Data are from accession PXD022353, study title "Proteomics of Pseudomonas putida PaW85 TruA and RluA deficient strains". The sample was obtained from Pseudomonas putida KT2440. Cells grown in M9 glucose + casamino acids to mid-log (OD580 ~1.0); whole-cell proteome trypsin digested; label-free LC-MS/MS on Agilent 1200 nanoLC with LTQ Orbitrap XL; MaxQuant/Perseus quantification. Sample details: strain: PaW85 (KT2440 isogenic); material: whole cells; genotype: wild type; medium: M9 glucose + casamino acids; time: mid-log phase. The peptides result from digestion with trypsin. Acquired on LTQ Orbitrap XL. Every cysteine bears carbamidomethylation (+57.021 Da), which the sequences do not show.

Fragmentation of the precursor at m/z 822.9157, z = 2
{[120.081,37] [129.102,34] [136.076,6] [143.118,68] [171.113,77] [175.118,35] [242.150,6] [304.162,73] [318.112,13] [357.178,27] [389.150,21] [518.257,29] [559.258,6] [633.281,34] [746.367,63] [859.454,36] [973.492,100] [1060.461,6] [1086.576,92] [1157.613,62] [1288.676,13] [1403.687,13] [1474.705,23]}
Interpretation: AVADMALNLLDVDER (0.99)
Modified residues: none
Monoisotopic mass: 1643.8189 Da
Backbone bonds with an ion: 12 of 14
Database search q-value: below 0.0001
From protein: Holliday junction branch migration complex subunit RuvB (ruvB, Q88NJ0)
Protein positions: 245-259
Species: Pseudomonas putida
Measured neutral mass: 1643.817 Da
Stretches of unproven order: A1-V2, V12-D13
Ion assignments: y8 (973.49), y9 (1086.58), b2 (171.11), y2 (304.16), a2 (143.12), y6 (746.37), y10 (1157.61), y7 (859.45), y1 (175.12), y5 (633.28), y4 (518.26), b4 (357.18), y13 (1474.71), internal ADMA (389.15), y11 (1288.68), internal ADM (318.11), y12 (1403.69), b3 (242.15), b6 (559.26)